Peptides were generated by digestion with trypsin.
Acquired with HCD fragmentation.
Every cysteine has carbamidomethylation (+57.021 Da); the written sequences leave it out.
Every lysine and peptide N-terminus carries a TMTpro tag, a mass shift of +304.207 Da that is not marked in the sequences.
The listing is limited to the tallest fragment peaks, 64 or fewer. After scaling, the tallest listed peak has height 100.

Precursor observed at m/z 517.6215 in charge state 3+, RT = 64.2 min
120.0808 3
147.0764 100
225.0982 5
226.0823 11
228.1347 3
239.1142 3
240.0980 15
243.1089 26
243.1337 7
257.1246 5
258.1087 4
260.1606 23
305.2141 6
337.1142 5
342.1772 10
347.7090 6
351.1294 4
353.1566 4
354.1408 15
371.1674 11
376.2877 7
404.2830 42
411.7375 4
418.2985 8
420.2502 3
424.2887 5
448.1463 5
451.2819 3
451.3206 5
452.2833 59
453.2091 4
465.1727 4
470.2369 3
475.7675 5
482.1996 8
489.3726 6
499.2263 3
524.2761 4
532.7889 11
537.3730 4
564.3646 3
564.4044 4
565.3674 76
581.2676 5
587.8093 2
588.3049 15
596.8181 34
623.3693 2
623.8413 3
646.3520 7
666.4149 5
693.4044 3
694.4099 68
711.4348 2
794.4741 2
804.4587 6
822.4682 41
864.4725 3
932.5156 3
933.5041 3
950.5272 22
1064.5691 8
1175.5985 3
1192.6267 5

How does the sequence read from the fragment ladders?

Neutral precursor mass: 1549.843 Da, from m/z 517.6215 at charge 3+.

b-ion series, N-terminus onward, starting at 1.007 (a proton):
b1 452.2833: +451.2760 = F with the terminal +304.21
b2 565.3674: +113.0841 = L/I
b3 694.4099: +129.0425 = E
b4 822.4682: +128.0583 = Q
b5 950.5272: +128.0590 = Q
b6 1064.5691: +114.0419 = N
b7 1192.6267: +128.0576 = Q
Gap between the last b ion and the whole peptide (MH+, less water): 340.21 = a gap that this step does not resolve

The steps fix FLEQQNQ<340.21>, where a mass stands for residues that they leave open. Leu and Ile weigh the same, so both are written L.

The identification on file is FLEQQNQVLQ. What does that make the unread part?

340.21: VLQ, 340.211 by calculation
Whole peptide: calculated 1549.842 Da, measured 1549.843.

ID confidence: 99%
Assigned peaks: imm. F (120.0808) | y1 (147.0764) | int. QV (228.1347) | int. EQ-H2O (240.0980) | int. QN (243.1089) | y2-NH3 (243.1337) | int. QQ (257.1246) | int. EQ (258.1087) | y2 (260.1606) | intact tag (305.2141) | int. NQV (342.1772) | int. QQN (371.1674) | a1 (424.2887) | b1 (452.2833) | int. QNQV (470.2369) | int. QQNQ (499.2263) | a2 (537.3730) | b2 (565.3674) | a3 (666.4149) | b3 (694.4099) | a4 (794.4741) | b4-H2O (804.4587) | b4 (822.4682) | b5-H2O (932.5156) | b5-NH3 (933.5041) | b5 (950.5272) | b6 (1064.5691) | b7-NH3 (1175.5985) | b7 (1192.6267)